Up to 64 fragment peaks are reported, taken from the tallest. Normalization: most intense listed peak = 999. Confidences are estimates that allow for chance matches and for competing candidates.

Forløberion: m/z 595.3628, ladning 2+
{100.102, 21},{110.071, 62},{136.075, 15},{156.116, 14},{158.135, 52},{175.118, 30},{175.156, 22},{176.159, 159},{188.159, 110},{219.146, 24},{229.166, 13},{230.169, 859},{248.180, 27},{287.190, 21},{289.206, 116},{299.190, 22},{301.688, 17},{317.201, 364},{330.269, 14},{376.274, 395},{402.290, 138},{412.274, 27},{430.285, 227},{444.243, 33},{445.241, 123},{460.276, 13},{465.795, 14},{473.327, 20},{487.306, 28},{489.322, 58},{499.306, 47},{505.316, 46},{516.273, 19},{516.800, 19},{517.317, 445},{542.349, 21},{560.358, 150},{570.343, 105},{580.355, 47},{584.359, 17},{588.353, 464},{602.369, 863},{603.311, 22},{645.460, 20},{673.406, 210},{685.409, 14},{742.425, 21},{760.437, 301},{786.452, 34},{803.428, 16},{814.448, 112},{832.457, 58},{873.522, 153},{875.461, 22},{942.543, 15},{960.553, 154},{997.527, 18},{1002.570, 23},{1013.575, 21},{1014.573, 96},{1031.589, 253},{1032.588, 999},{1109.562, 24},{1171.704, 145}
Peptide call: [TMT6plex]-SLSAPEK[TMT6plex] (confident)
Modified residues: a TMT 6/10/11-plex tag on the N-terminus and a TMT 6/10/11-plex tag on K7
Monoisotopic mass: 1188.7120 Da
Explained intensity: 65%
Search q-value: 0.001
Species: Nematostella vectensis
Assignments: 376.274 = y1; 505.316 = y2; 602.369 = y3; 673.406 = y4; 760.437 = y5; 873.522 = y6; 317.201 = b1; 430.285 = b2; 517.317 = b3; 588.353 = b4; 685.409 = b5; 814.448 = b6; 487.306 = y2-H2O; 584.359 = y3-H2O; 742.425 = y5-H2O; 412.274 = b2-H2O; 499.306 = b3-H2O; 570.343 = b4-H2O; 289.206 = a1; 402.290 = a2; 489.322 = a3; 560.358 = a4; 786.452 = a6; 230.169 = tag ion

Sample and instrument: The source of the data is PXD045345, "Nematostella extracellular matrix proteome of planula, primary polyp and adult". This one is from Nematostella vectensis. Sample details: material: decellularized mesoglea (extracellular matrix). Protein cleavage by trypsin. The peptides were measured on Q Exactive.